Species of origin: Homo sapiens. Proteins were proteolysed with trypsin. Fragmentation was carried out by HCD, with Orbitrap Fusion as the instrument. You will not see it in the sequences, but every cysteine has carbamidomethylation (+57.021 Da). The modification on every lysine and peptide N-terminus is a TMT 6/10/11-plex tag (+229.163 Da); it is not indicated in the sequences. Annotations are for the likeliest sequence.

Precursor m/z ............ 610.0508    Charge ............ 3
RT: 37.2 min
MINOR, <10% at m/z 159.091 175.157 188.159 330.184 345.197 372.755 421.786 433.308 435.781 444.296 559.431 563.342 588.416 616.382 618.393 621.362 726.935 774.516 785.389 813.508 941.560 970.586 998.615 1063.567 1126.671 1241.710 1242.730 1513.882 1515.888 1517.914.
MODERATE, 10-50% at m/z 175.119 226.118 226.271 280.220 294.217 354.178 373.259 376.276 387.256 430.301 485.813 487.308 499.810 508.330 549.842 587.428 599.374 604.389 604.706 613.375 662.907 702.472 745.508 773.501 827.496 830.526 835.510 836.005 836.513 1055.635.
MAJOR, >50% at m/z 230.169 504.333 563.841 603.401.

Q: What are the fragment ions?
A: 159.091 = imm(W) | 226.118 = int(PQ) | 230.169 = intact tag | 294.217 = b_1^2+ | 354.178 = int(PQQ) | 376.276 = y_1 | 387.256 = b_2^2+ | 435.781 = b_3^2+ | 487.308 = y_2-NH3 | 499.810 = b_4^2+ | 504.333 = y_2 | 559.431 = a_1 | 563.841 = b_5^2+ | 587.428 = b_1 | 603.401 = y_3 | 613.375 = b_6^2+ | 621.362 = y_8^2+ | 662.907 = b_7^2+ | 702.472 = y_4 | 726.935 = b_8^2+ | 745.508 = a_2 | 773.501 = b_2 | 813.508 = y_5-NH3 | 830.526 = y_5 | 941.560 = y_6-NH3 | 998.615 = b_4 | 1055.635 = y_7 | 1126.671 = b_5 | 1241.710 = y_8

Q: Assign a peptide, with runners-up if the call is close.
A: KWPQQVVQK [almost certain]